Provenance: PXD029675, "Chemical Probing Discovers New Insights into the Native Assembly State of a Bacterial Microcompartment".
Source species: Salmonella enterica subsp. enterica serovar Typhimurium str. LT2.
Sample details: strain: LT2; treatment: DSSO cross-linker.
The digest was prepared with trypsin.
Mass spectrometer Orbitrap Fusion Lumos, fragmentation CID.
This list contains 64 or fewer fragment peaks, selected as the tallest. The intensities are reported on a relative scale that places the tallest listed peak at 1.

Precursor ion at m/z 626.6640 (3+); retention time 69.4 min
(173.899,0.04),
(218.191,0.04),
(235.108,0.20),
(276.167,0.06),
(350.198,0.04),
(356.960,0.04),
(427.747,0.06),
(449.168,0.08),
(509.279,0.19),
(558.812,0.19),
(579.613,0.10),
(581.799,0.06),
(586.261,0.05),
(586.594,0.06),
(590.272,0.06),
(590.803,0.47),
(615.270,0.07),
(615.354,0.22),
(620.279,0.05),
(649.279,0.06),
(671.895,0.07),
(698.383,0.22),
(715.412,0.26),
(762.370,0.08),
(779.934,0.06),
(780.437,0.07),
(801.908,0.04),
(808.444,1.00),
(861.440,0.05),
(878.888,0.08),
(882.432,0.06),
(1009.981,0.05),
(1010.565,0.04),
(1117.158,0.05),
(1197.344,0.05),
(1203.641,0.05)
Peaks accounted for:
276.17	y2
698.38	y6
427.75	y7(2+)
509.28	y8(2+)
558.81	y9(2+)
615.35	y10(2+)
671.90	y11(2+)
715.41	y12(2+)
779.93	y13(2+)
808.44	y14(2+)
449.17	b4
649.28	b6
762.37	b7
861.44	b8
590.80	b10(2+)
801.91	b14(2+)
581.80	b10-H2O(2+)
235.11	a2
780.44	y13(2+) M+1
Plausible peptides:
1. DFGESLLVYRPPIDTR: very strong
Mods: none
Molecular formula: C85H132N22O26
Calculated mass: 1876.9683 Da
Mass error: +1.0 ppm
Matched intensity: 79%
Cleavages seen: 10 of 15
Stretches of unproven order: D1-F2, P11-D14, T15-R16